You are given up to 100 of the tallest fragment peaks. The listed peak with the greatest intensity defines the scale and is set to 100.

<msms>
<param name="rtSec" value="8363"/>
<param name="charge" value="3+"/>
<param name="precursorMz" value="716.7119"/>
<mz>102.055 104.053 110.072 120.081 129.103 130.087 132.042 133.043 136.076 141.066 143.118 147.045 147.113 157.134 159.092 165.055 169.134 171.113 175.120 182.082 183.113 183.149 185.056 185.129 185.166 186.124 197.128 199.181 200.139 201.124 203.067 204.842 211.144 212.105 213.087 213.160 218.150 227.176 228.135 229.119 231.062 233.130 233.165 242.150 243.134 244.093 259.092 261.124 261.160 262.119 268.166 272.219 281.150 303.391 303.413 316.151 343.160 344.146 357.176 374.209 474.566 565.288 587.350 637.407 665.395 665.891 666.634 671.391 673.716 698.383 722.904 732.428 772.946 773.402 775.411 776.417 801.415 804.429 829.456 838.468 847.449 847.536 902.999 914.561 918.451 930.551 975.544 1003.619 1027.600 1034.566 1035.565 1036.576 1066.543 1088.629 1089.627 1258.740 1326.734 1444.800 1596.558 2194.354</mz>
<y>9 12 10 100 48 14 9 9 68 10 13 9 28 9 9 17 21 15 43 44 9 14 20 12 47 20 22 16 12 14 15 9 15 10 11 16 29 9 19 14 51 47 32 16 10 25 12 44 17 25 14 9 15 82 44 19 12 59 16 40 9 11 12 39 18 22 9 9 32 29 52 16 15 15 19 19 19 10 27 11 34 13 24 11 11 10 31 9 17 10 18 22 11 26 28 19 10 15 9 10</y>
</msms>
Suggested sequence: DDLFNVN[+0.9840]AGIIKDISNSIAK, probability 98%
Monoisotopic mass: 2147.1110 Da; Precursor mass error: +1.3 ppm; Intensity explained: 36%; Cleavages seen: 12 of 19; Order not fixed by the main ion series: N5-V6, G9-I10, I14-I18
Interpreted peaks: immonium F = 120.081, y1-H2O = 129.103, y1-NH3 = 130.087, y1 = 147.113, y2-H2O = 200.139, y2-NH3 = 201.124, a2 = 203.067, y2 = 218.150, b2 = 231.062, int AGI = 242.150, int N[+0.9840]AG = 244.093, a3 = 316.151, int VN[+0.9840]AG = 343.160, b3 = 344.146, int N[+0.9840]AGI = 357.176, y13++ = 665.395, y13++ isotope = 665.891, y14++ = 722.904, y7 = 732.428, y16++ = 829.456, y8 = 847.449, y17++ = 902.999, y9 = 975.544, y10 = 1088.629, y10 isotope = 1089.627, y12 = 1258.740, y14 = 1444.800

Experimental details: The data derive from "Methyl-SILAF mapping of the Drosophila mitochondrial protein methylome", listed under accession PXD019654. The sample was taken from Drosophila melanogaster. Digestion protease: trypsin. The spectra were recorded with HCD fragmentation.